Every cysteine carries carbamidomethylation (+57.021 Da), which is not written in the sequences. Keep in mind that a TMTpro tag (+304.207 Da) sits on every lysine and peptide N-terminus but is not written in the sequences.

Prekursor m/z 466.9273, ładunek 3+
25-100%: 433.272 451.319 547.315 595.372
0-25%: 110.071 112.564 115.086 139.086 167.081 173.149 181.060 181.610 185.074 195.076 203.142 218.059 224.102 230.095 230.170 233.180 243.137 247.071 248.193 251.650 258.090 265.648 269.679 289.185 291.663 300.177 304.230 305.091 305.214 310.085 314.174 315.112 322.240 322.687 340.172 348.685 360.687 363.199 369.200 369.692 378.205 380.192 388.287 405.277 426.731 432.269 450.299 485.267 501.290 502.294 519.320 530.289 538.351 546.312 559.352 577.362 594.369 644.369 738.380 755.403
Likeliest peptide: QNPCGSK
Confidence in the match: confident
Next best: none
Chemical formula: C46[13C]14H101N13[15N]4O18S; Intensity explained: 68%; Bond coverage: 6 of 6; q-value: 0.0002; Protein: Cyclin-dependent kinase inhibitor 1 (CDKN1A, P38936); Protein positions: 10-16; Taxon: Homo sapiens; Stretches of unproven order: none
Marked peaks:
451.319 → y1
538.351 → y2
269.679 → y2²⁺
595.372 → y3
755.403 → y4
378.205 → y4²⁺
426.731 → y5²⁺
433.272 → b1
547.315 → b2
644.369 → b3
577.362 → y3-H2O
289.185 → y3-H2O²⁺
738.380 → y4-NH3
369.200 → y4-H2O²⁺
369.692 → y4-NH3²⁺
530.289 → b2-NH3
405.277 → a1
519.320 → a2
218.059 → internal CG
230.095 → internal PC-CO
258.090 → internal PC
305.091 → internal CGS
315.112 → internal PCG
305.214 → tag ion

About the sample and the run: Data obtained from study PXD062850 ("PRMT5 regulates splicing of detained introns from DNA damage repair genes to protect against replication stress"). The sample originates from Homo sapiens. Conditions of this sample: material: Merkel cell carcinoma cells. The digesting enzyme was trypsin. MS2 spectra: HCD, acquired on Orbitrap Eclipse.